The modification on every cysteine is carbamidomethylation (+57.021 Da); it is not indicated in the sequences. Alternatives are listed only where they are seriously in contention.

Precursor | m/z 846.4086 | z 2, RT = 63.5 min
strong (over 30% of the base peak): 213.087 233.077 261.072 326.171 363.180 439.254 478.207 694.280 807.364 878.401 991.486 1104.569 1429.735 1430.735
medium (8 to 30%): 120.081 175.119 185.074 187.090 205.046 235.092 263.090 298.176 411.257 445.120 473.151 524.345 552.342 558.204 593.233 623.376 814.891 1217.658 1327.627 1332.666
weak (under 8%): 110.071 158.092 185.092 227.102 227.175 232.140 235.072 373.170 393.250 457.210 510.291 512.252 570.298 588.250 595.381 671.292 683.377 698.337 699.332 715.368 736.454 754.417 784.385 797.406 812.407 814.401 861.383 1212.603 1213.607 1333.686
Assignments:
175.119: y1
232.140: y2
363.180: y3
478.207: y4
593.233: y5
694.280: y6
807.364: y7
878.401: y8
991.486: y9
1104.569: y10
1217.658: y11
1429.735: y13
715.368: y13^2
263.090: b2
588.250: b5
158.092: y1-NH3
235.092: a2
185.092: internal PD-CO
213.087: internal PD
227.175: internal IL
326.171: internal PDI
439.254: internal PDIL
457.210: internal MPDI
623.376: internal PDILLA
1430.735: y13+i
Peptide call: MMPDILLALTDDMGR
Assignment confidence: 0.99
Runners-up: none close
Modifications: none | Elemental formula: C71H122N18O23S3 | Calculated mass: 1690.8092 Da | Bonds covered: 12 of 14 | Protein match: Lecithin retinol acyltransferase (LRAT, O95237) | Location: 73-87 | Species: Homo sapiens | Neutral mass: 1690.803 Da | Order not fixed by the main ion series: P3-D4

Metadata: This one is from Homo sapiens. Peptides were fragmented with HCD.